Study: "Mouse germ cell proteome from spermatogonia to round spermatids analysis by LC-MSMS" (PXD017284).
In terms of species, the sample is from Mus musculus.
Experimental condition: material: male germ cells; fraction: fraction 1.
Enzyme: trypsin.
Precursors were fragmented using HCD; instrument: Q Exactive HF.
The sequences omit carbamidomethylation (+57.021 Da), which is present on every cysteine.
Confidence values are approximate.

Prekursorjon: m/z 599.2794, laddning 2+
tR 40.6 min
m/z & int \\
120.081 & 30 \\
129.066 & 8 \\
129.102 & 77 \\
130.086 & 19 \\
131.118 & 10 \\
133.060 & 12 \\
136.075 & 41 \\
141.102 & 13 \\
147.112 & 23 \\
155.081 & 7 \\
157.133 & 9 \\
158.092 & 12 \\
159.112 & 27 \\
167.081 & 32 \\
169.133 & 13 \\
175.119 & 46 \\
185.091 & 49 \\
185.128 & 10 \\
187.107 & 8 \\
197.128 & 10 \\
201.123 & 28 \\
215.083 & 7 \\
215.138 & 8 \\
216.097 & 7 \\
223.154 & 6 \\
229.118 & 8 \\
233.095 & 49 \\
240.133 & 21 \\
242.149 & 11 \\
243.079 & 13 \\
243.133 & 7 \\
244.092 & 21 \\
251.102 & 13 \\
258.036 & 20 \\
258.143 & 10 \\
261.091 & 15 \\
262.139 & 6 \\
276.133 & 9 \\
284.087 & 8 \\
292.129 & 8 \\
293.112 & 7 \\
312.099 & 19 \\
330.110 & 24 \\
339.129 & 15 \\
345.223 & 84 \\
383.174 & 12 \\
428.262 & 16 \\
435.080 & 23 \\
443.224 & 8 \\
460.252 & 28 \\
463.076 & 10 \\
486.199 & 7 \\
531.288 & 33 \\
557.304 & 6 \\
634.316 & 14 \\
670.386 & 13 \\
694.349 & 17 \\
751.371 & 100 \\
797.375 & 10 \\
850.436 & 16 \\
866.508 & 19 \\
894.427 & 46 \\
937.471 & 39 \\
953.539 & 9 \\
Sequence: EMSVGYAN(deam)GIR [high, 99%]
Mods: deamidation on N8
Calculated monoisotopic mass: 1196.5496 Da
Error: -4.4 ppm
Intensity explained: 45%
Source protein: Pyruvate dehydrogenase phosphatase regulatory subunit, mitochondrial (Pdpr, Q7TSQ8)
Taxon: Mus musculus
Measured neutral mass: 1196.544 Da
Order not shown by the fragments: E1-M2, G9-I10
Fragment assignments:
ion	m/z
Imm-Y	136.075
y1-NH3	158.092
internal SV-CO	159.112
y1	175.119
internal SV	187.107
a2	233.095
b2-H2O	243.079
internal AN(deam)G	244.092
b2	261.091
internal GYA	292.129
b3-H2O	330.110
y3	345.223
y4-NH3	443.224
y4	460.252
b5-H2O	486.199
y5	531.288
y6	694.349
y7	751.371
y8	850.436
y9	937.471